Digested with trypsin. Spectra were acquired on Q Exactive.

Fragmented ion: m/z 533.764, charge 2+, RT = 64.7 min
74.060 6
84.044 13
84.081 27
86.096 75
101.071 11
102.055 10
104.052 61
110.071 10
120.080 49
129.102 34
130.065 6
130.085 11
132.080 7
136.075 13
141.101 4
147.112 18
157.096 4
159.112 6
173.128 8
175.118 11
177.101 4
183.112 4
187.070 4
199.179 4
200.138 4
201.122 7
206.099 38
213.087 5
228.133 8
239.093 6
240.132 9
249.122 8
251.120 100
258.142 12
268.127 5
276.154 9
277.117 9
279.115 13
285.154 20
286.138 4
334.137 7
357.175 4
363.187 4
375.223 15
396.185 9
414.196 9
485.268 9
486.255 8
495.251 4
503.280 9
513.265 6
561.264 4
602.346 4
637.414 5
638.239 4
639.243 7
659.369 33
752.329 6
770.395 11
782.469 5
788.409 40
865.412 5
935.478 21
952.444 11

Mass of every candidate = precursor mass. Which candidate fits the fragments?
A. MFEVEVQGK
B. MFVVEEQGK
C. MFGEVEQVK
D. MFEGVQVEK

D.

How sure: near certain
Fragment annotation: 147.112 -> y1 | 276.154 -> y2 | 375.223 -> y3 | 503.280 -> y4 | 602.346 -> y5 | 659.369 -> y6 | 788.409 -> y7 | 935.478 -> y8 | 279.115 -> b2 | 129.102 -> y1-H2O | 130.085 -> y1-NH3 | 258.142 -> y2-H2O | 485.268 -> y4-H2O | 486.255 -> y4-NH3 | 770.395 -> y7-H2O | 251.120 -> a2 | 157.096 -> int(GV) | 187.070 -> int(EG) | 200.138 -> int(VQ-CO) | 228.133 -> int(VQ) | 249.122 -> int(FE-CO) | 268.127 -> int(EGV-H2O) | 277.117 -> int(FE) | 285.154 -> int(GVQ) | 286.138 -> int(EGV) | 334.137 -> int(FEG) | 357.175 -> int(QVE) | 414.196 -> int(EGVQ) | 84.044 -> Imm-E-H2O | 84.081 -> Imm-K-NH3 | 101.071 -> Imm-Q | 102.055 -> Imm-E | 104.052 -> Imm-M | 120.080 -> Imm-F